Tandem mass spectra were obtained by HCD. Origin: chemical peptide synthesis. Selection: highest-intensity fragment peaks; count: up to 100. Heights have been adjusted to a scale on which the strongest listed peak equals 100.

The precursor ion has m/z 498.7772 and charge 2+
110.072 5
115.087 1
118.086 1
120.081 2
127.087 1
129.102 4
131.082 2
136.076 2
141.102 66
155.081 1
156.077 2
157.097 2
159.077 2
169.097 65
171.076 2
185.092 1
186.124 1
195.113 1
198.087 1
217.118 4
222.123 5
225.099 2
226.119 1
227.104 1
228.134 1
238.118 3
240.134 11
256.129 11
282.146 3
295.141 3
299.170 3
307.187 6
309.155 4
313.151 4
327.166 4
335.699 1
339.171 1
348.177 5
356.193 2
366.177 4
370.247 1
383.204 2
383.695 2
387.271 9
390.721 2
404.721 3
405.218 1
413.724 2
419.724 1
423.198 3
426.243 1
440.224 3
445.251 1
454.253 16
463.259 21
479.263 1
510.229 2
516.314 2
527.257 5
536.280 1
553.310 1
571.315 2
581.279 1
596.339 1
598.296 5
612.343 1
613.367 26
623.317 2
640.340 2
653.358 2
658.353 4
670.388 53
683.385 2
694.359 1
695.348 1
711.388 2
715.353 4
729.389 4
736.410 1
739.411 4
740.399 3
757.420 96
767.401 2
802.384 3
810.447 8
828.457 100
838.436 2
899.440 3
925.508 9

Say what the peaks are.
[(118.086, "y1 +V"), (387.271, "y3 +RI"), (516.314, "y4 +E"), (613.367, "y5 +P"), (307.187, "y5(2+)"), (670.388, "y6 +G"), (335.699, "y6(2+)"), (757.420, "y7 +S"), (828.457, "y8 +A"), (925.508, "y9 +P"), (463.259, "y9(2+)"), (169.097, "b2 +AP"), (240.134, "b3 +A"), (327.166, "b4 +S"), (383.695, "b8(2+)"), (370.247, "y3-17"), (596.339, "y5-17"), (653.358, "y6-17"), (739.411, "y7-18"), (740.399, "y7-17"), (810.447, "y8-18"), (454.253, "y9-18(2+)"), (222.123, "b3-18"), (309.155, "b4-18"), (366.177, "b5-18"), (141.102, "a2"), (299.170, "a4"), (127.087, "internal-GP-28"), (131.082, "internal-AS-28"), (155.081, "internal-GP"), (159.077, "internal-AS"), (227.104, "internal-PE"), (238.118, "internal-PAS-18"), (256.129, "internal-PAS"), (313.151, "internal-PASG"), (383.204, "internal-PER"), (440.224, "internal-GPER")]

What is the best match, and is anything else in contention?
APASGPERIV
Probability: 99%

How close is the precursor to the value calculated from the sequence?
The error is -0.1 ppm, given a calculated m/z of 498.7773.

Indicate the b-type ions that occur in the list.
b2, b3, b4 and b8.